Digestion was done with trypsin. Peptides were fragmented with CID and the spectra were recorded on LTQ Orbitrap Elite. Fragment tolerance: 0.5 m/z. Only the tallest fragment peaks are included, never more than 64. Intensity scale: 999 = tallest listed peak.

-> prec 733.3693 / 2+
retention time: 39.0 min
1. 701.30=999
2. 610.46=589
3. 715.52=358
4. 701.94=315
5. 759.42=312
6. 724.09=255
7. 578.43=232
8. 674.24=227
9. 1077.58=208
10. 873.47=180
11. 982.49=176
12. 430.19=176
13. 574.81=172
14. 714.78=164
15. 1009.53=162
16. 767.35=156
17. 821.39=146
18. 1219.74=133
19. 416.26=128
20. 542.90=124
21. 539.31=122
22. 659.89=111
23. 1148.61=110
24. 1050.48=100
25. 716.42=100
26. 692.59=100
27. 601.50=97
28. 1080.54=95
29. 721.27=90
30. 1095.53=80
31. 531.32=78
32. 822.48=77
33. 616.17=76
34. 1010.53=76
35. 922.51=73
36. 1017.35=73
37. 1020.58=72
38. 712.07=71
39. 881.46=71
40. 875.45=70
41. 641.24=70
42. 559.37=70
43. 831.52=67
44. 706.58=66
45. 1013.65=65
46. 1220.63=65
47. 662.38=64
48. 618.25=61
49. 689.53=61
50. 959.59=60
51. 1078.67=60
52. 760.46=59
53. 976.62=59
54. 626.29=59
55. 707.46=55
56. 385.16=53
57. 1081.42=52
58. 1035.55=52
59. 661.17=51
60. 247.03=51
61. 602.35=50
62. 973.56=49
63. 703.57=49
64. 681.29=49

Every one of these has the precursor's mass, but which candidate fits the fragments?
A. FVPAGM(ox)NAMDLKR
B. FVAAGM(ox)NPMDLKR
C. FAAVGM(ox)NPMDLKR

B, sequence FVAAGM(ox)NPMDLKR. Matching b and y ions: 8 for A, 16 for B and 11 for C.

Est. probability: 0.99
Ions assigned:
247.03	b2
416.26	y3
531.32	y4
539.31	y9 2+
574.81	y10 2+
601.50	y11-H2O 2+
610.46	y11 2+
659.89	y12 2+
662.38	y5
759.42	y6
760.46	y6 13C
873.47	y7
1020.58	y8
1050.48	b10
1077.58	y9
1078.67	y9 13C
1148.61	y10
1219.74	y11
1220.63	y11 13C